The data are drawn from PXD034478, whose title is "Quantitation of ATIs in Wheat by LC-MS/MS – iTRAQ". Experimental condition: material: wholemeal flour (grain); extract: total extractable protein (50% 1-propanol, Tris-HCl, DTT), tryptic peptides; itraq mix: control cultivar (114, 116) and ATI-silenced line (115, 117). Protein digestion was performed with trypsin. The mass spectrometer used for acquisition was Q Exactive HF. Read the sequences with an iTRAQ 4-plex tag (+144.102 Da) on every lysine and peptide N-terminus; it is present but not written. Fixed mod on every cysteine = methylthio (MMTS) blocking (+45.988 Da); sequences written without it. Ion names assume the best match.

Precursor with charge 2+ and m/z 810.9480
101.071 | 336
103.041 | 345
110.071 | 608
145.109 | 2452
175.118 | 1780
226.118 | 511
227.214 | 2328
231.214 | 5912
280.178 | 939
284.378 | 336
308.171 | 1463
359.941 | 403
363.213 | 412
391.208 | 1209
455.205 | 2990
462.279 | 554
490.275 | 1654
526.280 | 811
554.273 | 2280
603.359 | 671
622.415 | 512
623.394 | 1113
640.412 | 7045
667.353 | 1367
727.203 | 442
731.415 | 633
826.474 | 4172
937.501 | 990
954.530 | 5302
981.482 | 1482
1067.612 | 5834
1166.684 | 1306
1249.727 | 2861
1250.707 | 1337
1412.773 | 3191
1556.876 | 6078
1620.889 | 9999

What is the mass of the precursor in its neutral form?
1619.881 Da, obtained as 2 × (m/z − 1.00728).

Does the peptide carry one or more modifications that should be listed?
Yes, specifically oxidation on M2.

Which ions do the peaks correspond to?
ion	m/z
y1	175.118
y6	640.412
y8	826.474
y9	954.530
y10	1067.612
y11	1166.684
b1	308.171
b2	455.205
b3	554.273
b4	667.353
b7	981.482
y9-NH3	937.501
y12-CH4SO	1249.727
b2-CH4SO	391.208
b3-CH4SO	490.275
b4-CH4SO	603.359
b5-CH4SO	731.415
a1	280.178
a3	526.280
parent	1620.889
imm(Q)	101.071
cleaved tag	145.109

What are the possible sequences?
1) YM[Oxidation]VIQGEPGVVIR	99%

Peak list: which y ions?
y1, y6, y8, y9, y10 and y11.

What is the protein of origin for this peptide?
Profilin-1 (PRO1, P49232, Triticum aestivum), residues 72 to 84 (not unique: other genes encoding it, 9).

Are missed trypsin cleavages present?
It has none.

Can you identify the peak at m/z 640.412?
The peak at m/z 640.412 belongs to y6, i.e. the last 6 residues (PGVVIR), charge 1+.